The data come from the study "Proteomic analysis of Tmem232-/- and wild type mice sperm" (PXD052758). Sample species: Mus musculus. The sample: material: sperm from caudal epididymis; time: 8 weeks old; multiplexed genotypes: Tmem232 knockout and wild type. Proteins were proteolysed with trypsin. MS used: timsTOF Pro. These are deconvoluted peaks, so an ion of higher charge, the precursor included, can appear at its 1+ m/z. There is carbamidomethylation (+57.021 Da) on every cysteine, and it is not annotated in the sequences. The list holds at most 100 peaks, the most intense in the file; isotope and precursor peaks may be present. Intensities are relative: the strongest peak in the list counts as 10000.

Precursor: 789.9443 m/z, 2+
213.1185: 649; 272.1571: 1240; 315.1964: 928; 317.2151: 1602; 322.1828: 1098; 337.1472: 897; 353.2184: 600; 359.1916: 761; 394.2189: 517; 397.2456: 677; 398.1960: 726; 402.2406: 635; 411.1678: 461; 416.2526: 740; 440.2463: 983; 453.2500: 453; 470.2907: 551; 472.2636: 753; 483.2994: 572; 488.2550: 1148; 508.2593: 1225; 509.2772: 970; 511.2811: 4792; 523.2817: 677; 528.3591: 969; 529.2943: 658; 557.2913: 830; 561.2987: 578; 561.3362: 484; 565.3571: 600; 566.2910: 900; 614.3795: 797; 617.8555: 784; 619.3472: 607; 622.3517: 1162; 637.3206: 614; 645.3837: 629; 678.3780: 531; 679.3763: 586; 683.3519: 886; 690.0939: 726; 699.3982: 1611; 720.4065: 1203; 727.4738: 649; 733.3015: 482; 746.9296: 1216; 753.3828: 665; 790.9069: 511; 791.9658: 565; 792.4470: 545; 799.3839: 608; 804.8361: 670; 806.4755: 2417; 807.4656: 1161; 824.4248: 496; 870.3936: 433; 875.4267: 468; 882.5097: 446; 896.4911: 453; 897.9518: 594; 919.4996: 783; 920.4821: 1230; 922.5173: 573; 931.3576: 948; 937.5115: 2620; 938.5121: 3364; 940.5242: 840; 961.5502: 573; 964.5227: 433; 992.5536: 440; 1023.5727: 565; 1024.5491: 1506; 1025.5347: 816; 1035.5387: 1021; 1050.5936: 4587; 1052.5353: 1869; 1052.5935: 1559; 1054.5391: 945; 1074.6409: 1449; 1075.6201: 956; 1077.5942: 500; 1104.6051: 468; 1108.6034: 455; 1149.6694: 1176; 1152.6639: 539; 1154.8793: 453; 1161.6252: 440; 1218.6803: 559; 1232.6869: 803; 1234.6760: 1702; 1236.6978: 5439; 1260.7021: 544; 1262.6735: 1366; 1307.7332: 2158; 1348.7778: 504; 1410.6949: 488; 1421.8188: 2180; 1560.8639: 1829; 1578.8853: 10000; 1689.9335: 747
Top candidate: unassigned
Precursor neutral mass: 1577.874 Da